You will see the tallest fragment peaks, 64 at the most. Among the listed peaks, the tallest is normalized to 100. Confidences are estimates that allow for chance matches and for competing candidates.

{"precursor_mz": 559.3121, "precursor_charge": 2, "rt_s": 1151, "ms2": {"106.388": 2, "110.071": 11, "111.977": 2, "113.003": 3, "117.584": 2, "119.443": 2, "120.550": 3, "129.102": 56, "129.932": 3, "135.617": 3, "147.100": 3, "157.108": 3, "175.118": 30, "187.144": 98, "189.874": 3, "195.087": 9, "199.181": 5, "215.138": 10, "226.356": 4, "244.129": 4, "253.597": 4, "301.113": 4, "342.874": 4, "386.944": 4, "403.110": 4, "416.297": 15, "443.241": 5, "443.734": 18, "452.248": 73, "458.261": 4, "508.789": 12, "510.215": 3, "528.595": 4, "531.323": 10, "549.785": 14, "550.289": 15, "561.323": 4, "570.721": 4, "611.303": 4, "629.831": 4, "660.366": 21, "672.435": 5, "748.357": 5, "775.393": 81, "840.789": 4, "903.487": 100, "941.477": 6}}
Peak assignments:
175.118 y1 +R
416.297 y3 +IK
531.323 y4 +D
660.366 y5 +E
775.393 y6 +D
903.487 y7 +K
452.248 y7²⁺
508.789 y8²⁺ +I
215.138 b2 +TI
458.261 b4 +KD
157.108 y1-H2O
443.241 y7-H2O²⁺
443.734 y7-NH3²⁺
187.144 a2
244.129 int(KD)
Ranked matches:
#1 TIKDEDIKR | very high, 99%
PTMs: none
Calculated monoisotopic mass: 1116.6139 Da
Precursor error: -3.8 ppm
Matched intensity: 71%
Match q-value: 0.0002
From protein: DUF445 domain-containing protein (Fjoh_1763, A5FJ25)
Residues: 146-154
Precursor neutral mass: 1116.610 Da
Order taken from the database: I7-K8

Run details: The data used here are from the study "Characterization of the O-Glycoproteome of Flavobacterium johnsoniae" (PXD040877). Organism of origin: Flavobacterium johnsoniae UW101. Conditions of this sample: strain: UW101; extract: SDS-PAGE gel bands, trypsin digest. Proteins were subjected to digestion with trypsin. The mass spectrometer used for acquisition was Orbitrap Fusion Lumos.